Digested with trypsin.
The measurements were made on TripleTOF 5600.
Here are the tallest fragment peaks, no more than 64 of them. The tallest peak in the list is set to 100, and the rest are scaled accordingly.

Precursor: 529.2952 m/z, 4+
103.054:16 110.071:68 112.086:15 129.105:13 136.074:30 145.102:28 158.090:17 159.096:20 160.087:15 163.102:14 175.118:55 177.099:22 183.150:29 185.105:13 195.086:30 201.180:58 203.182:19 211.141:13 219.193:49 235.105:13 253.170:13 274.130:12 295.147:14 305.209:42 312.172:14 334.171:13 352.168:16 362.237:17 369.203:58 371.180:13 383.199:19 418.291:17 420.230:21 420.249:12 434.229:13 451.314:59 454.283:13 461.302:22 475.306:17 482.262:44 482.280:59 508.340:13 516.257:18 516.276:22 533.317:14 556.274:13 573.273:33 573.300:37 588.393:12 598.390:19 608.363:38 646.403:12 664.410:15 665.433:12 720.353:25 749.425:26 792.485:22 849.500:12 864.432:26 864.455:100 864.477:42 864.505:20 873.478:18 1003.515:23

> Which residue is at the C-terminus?
K, lysine.

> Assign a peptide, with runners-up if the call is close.
* [iTRAQ8plex]-GVFHEELEGTIFK[iTRAQ8plex] (0.99)

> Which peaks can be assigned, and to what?
imm(H) at 110.071, b1 at 362.237, y1 at 451.314, b2 at 461.302, y2 at 598.390, b3 at 608.363, b6 at 1003.515

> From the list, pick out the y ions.
y1 and y2.

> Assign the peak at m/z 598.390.
The ion y2 gives the peak at m/z 598.390; it corresponds to the last 2 residues (FK), charge 1+.

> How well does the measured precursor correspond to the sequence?
The calculated m/z comes out at 529.2990, for an error of -7.2 ppm.